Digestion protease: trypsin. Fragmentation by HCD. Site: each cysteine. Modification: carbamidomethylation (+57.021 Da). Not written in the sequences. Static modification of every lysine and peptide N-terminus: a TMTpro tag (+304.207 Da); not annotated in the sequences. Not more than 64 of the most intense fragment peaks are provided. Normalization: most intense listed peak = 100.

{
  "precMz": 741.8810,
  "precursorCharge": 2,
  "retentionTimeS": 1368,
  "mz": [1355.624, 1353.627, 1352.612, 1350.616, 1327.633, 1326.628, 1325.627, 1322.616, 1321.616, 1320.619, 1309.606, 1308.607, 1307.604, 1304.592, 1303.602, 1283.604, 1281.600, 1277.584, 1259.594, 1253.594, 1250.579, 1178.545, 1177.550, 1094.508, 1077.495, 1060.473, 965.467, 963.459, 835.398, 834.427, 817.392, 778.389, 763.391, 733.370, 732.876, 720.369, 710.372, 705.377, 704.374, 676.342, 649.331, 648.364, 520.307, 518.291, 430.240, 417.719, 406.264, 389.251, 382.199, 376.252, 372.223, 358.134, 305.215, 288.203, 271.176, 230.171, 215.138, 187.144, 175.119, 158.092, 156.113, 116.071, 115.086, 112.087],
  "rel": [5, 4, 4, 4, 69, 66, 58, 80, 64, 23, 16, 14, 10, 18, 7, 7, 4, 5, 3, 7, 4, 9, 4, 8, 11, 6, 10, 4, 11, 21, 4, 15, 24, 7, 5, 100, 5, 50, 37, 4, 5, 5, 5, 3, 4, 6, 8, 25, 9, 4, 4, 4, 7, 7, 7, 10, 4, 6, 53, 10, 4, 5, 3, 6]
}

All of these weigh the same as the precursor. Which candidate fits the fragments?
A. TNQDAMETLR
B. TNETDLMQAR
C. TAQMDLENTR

The answer is TNQDAMETLR, option A. Match counts for b and y ions: 16 for A, 7 for B and 3 for C.

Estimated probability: 0.99
Peak identities: 175.119 y1+, 288.203 y2+, 389.251 y3+, 518.291 y4+, 649.331 y5+, 720.369 y6+, 835.398 y7+, 963.459 y8+, 1077.495 y9+, 406.264 b1+, 520.307 b2+, 648.364 b3+, 763.391 b4+, 834.427 b5+, 965.467 b6+, 1094.508 b7+, 158.092 y1-NH3+, 271.176 y2-NH3+, 372.223 y3-NH3+, 1060.473 y9-NH3+, 817.392 b5-NH3+, 1177.550 b8-H2O+, 732.876 parent-H2O++, 733.370 parent-NH3++, 358.134 internal-NQD, 112.087 R-NH3 immonium, 305.215 intact tag